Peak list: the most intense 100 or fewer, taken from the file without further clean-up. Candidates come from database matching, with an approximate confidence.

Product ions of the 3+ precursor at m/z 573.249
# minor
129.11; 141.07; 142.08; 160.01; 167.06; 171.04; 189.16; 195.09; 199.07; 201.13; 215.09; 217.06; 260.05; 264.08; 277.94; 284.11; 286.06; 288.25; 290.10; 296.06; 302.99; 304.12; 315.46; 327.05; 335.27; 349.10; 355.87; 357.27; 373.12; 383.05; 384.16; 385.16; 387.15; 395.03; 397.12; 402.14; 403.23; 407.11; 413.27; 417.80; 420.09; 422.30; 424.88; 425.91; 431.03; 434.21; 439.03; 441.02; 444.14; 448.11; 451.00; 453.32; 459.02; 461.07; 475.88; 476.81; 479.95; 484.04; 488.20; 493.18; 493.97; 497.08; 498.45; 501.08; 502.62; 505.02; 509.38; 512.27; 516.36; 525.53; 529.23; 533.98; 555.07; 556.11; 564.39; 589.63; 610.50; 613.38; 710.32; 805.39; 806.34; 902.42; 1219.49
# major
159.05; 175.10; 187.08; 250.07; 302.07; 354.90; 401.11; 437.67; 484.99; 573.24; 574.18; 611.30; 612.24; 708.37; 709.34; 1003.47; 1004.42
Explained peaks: 159.05 a2 | 175.10 y1 | 187.08 b2 | 302.07 b3 | 304.12 y2 | 401.11 b4 or y3 | 488.20 b5 | 505.02 b10-H3PO4^2 | 610.50 b12-H3PO4^2 or y11-H3PO4^2 | 611.30 y5 | 612.24 y5+i | 708.37 y6 | 709.34 y6+i | 805.39 y7 | 806.34 y7+i | 1003.47 y9-H3PO4 | 1004.42 y9-H3PO4+i | 1219.49 b12-H3PO4 or y11-H3PO4
Peptide call: DADVSEES[Phospho]PPPLPER
Posterior probability: 98%
From protein: Tyrosine-protein phosphatase non-receptor type 12 (Ptpn12, P35831); Organism: Mus musculus; Neutral mass: 1716.725 Da

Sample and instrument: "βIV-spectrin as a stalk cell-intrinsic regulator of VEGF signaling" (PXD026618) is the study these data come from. Taxonomy: Mus musculus. Cell lysates in-gel digested with trypsin or in-solution digested with sequential TiO2/Fe-NTA phosphopeptide enrichment (n=3 per group); nanoLC-ESI-MS/MS positive mode on Orbitrap Fusion Lumos; Mascot/Scaffold search, Progenesis label-free quantification. The sample: material: endothelial cells; extract: phosphopeptide enrichment, Fe-NTA. Instrument for these spectra: Orbitrap Fusion Lumos. Expect fragment mass errors of up to 0.5 m/z.